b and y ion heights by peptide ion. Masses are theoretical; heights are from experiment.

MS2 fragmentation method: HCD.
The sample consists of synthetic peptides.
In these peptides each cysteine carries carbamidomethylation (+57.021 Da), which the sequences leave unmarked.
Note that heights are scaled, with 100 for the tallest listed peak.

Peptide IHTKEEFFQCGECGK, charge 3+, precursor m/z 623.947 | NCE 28
147.1128 28 y1
204.1343 37 y2
251.1503 58 b2
352.1979 8 b3
355.6335 13 y6^2
364.1649 25 y3
369.6927 2 b6^2
419.6628 11 y7^2
443.2269 17 b7^2
493.2075 12 y4
516.7611 14 b8^2
550.2290 55 y5
566.7311 2 y9^2
580.7904 10 b9^2
609.3355 3 b5
631.2524 1 y10^2
660.8057 5 b10^2
710.2596 100 y6
738.3781 12 b6
753.8377 1 b12^2
759.8212 7 y12^2
810.3451 68 y13^2
838.3182 40 y7
862.3638 4 b14^2
878.8745 16 y14^2
885.4465 15 b7
985.3866 23 y8
1032.5149 10 b8
1132.4551 4 y9
1160.5735 3 b9
1261.4977 5 y10
1390.5402 5 y11

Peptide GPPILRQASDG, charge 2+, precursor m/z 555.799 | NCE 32
155.0815 32 b2
191.0663 5 y2
252.1343 10 b3
278.0983 2 y3
365.2183 3 b4
417.2532 1 b8^2
478.3024 2 b5
478.7616 4 y9^2
527.2880 7 y10^2
633.2951 11 y6
746.3792 16 y7
762.4621 2 b7
833.4992 5 b8
859.4632 13 y8
920.5312 3 b9
956.5160 100 y9

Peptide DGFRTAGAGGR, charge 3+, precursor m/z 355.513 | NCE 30
145.0846 2 y3^2
173.0557 8 b2
175.1190 27 y1
180.6031 8 y4^2
232.1404 10 y2
238.6162 2 b4^2
289.1619 100 y3
360.1990 28 y4
373.2068 29 y8^2
417.2205 78 y5
446.7410 57 y9^2
475.2518 50 y10^2
476.2252 8 b4
488.2576 13 y6
577.2729 7 b5
589.3052 14 y7
648.3100 2 b6
705.3315 12 b7

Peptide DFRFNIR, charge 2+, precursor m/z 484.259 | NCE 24
175.1190 5 y1
426.7456 100 y6^2
549.3143 3 y4
680.3151 1 b5
793.3992 3 b6

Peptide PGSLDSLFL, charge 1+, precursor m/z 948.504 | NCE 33
155.0815 13 b2
242.1135 28 b3
279.1703 8 y2
355.1976 18 b4
470.2245 100 b5
557.2566 27 b6
670.3406 22 b7
817.4091 11 b8

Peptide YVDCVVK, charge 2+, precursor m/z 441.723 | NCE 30
147.1128 9 y1
246.1812 18 y2
263.1390 9 b2
345.2496 5 y3
378.1660 2 b3
505.2803 17 y4
538.1966 1 b4
620.3073 100 y5
719.3756 51 y6

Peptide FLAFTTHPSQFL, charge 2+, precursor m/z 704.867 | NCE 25
132.1019 6 y1
261.1598 68 b2
279.1703 23 y2
332.1969 37 b3
479.2653 5 b4
539.2719 3 y9^2
565.7851 12 b10^2
574.7904 3 y10^2
580.3130 2 b5
591.3137 19 y5
631.3324 4 y11^2
639.3193 10 b11^2
728.3726 7 y6
818.4196 12 b7
829.4203 12 y7
930.4680 35 y8
1002.5043 3 b9
1077.5364 44 y9
1130.5629 33 b10
1148.5735 100 y10
1261.6576 6 y11
1277.6313 6 b11

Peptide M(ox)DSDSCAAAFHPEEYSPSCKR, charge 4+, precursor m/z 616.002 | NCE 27
175.1190 8 y1
263.0696 70 b2
324.1683 54 y5^2
350.1017 15 b3
367.6843 14 y6^2
449.2160 10 y7^2
463.2446 6 y3
463.8787 15 y11^3
465.1286 12 b4
512.9015 6 y12^3
536.5806 28 y13^3
550.2766 17 y4
552.1606 8 b5
560.2596 36 y14^3
578.2586 8 y9^2
583.9386 37 y15^3
605.2186 6 b11^2
626.7850 82 y10^2
637.2822 41 y16^3
647.3293 76 y5
666.2928 41 y17^3
695.3145 28 y11^2
704.6352 24 y18^3
712.1913 7 b6
733.6459 39 y19^3
768.8486 34 y12^2
771.9882 13 y20^3
782.7876 20 b14^2
804.3672 65 y13^2
839.8857 100 y14^2
854.2655 5 b8
864.3193 8 b15^2
875.4043 80 y15^2
897.4247 4 y7
925.3026 4 b9
955.4196 19 y16^2
998.9357 15 y17^2
1056.4491 4 y18^2
1252.5626 14 y10